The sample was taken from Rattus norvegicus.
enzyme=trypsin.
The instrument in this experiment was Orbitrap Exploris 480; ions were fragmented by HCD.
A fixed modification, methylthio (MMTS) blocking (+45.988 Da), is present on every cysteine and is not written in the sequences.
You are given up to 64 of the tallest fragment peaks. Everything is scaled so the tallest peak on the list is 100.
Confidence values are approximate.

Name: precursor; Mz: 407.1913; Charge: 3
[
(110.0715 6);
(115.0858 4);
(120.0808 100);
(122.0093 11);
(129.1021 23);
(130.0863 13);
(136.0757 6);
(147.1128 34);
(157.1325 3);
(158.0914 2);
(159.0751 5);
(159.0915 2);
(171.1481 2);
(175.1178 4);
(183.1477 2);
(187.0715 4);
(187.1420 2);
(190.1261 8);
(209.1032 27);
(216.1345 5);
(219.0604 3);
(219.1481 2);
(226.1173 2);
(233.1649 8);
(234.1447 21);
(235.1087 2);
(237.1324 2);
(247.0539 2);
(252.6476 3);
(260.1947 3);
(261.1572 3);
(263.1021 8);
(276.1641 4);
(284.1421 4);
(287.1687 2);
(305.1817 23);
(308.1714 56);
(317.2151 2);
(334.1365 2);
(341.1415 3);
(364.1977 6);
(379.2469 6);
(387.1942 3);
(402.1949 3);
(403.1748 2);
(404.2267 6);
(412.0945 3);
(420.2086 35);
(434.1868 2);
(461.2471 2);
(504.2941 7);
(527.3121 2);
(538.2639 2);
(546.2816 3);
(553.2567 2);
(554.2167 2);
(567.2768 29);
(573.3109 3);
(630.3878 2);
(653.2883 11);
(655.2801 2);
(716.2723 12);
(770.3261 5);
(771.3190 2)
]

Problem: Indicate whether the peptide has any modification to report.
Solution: No.

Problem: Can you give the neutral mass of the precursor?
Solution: Result 1218.552 Da; calc: (m/z − 1.00728) × 3.

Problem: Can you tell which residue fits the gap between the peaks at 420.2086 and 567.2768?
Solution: Gap: 147.0682 | Match: phenylalanine (F) | Residue mass: 147.0684

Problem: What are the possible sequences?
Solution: AHVVPCFDASK - 98%

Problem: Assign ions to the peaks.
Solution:
ion	m/z
y1	147.1128
y2	234.1447
y3	305.1817
y4	420.2086
y5	567.2768
y5^2+	284.1421
y6	716.2723
b2	209.1032
b3	308.1714
b5	504.2941
b5^2+	252.6476
b6	653.2883
y1-18	129.1021
y1-17	130.0863
y2-18	216.1345
y3-18	287.1687
y4-18	402.1949
internal-AS	159.0751
internal-DA	187.0715
internal-FD-28	235.1087
internal-HV	237.1324
internal-FD	263.1021
internal-FDA	334.1365
H immonium	110.0715
F immonium	120.0808

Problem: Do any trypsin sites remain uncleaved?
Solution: No site was missed.

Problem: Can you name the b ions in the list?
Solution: b2, b3, b5 and b6.